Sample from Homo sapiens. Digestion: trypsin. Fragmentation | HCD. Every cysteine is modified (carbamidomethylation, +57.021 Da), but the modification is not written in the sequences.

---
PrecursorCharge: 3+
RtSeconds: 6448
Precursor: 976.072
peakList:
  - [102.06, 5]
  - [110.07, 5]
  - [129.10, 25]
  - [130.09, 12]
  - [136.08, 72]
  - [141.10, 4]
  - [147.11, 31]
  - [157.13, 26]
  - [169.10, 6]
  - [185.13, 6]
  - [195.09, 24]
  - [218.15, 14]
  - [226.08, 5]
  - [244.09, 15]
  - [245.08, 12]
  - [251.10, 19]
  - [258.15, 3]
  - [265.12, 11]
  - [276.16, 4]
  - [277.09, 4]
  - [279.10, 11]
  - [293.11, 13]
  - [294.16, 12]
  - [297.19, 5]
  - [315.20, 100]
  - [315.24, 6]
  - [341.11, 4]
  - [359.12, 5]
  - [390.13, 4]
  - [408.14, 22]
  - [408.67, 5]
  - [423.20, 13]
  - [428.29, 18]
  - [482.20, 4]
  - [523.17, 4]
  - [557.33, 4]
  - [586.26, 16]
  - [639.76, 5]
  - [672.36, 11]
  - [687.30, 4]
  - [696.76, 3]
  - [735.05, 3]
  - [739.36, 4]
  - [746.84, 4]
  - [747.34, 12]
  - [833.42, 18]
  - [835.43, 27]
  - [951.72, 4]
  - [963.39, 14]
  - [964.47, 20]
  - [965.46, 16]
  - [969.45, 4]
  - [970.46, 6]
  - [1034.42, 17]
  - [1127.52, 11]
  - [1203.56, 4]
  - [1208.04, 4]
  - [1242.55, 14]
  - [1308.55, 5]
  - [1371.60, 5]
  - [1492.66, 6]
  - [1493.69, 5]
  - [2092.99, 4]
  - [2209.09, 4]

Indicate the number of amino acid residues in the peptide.
Number of residues: 24.

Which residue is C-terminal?
K = lysine.

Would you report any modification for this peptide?
Reportable modification: yes; oxidation on M7.

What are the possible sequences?
GHVEYTM(ox)EANEDYEDYEYDELPAK
ID confidence: 99%

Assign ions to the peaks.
[(102.06, "E immonium"), (110.07, "H immonium"), (129.10, "y1-H2O"), (130.09, "y1-NH3"), (136.08, "Y immonium"), (141.10, "int PA-CO"), (147.11, "y1"), (169.10, "int PA"), (195.09, "b2"), (218.15, "y2"), (226.08, "int NE-H2O"), (244.09, "int NE"), (245.08, "int ED"), (251.10, "int DY-CO"), (265.12, "int YT"), (277.09, "int M(ox)E"), (279.10, "int DY"), (293.11, "int EY"), (294.16, "b3"), (297.19, "y3-H2O"), (315.20, "y3"), (341.11, "int NED-H2O"), (359.12, "int NED"), (390.13, "int EDY-H2O"), (408.14, "int EDY"), (408.67, "b7-H2O++"), (423.20, "b4"), (428.29, "y4"), (482.20, "b8++"), (557.33, "y5"), (586.26, "b5"), (672.36, "y6"), (835.43, "y7"), (963.39, "b8"), (964.47, "y8"), (1034.42, "b9"), (1127.52, "y9"), (1242.55, "y10"), (1371.60, "y11")]